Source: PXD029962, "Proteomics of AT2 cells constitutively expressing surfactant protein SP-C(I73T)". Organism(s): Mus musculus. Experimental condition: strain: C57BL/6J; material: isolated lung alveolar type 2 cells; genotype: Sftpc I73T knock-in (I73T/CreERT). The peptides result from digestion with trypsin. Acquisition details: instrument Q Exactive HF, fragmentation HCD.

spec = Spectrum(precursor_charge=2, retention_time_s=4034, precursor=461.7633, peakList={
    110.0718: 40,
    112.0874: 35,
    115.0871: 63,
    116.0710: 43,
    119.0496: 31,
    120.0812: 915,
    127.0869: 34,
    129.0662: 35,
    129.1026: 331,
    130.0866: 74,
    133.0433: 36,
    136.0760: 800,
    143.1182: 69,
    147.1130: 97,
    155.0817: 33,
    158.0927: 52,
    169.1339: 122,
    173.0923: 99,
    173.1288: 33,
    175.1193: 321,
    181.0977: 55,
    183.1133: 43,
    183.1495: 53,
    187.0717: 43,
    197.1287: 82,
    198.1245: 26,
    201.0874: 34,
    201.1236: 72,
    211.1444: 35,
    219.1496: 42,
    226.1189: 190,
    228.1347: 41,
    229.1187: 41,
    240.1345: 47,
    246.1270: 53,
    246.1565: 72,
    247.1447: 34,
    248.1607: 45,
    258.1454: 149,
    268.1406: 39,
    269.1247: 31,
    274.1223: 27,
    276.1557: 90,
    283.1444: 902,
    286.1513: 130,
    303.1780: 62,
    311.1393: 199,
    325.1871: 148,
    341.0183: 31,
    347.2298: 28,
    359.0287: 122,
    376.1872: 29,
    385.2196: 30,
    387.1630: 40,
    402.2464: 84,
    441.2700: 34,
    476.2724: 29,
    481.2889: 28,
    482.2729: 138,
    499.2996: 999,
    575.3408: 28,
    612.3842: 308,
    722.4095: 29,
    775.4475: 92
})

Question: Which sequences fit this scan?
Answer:
1) FYIPVQR (near certain, 99%)

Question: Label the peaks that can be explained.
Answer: immonium R-NH3 112.09, immonium F 120.08, immonium Y 136.08, y1-NH3+ 158.09, internal PV-CO 169.13, y1+ 175.12, internal IP-CO 183.15, internal PV 197.13, internal IP 211.14, internal VQ 228.13, a2+ 283.14, y2-NH3+ 286.15, y2+ 303.18, b2+ 311.14, internal PVQ 325.19, y3-NH3+ 385.22, y3+ 402.25, y4-H2O+ 481.29, y4-NH3+ 482.27, y4+ 499.30, y5+ 612.38, y6+ 775.45

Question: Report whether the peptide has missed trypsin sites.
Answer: Zero missed sites.

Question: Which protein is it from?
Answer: Oxygen-regulated protein 1 (Rp1, A0A140LHJ6), residues 371 to 377.

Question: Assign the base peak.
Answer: The peak at m/z 499.2996 is y4+: the last 4 residues (PVQR), charge 1+.

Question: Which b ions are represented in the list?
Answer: b2.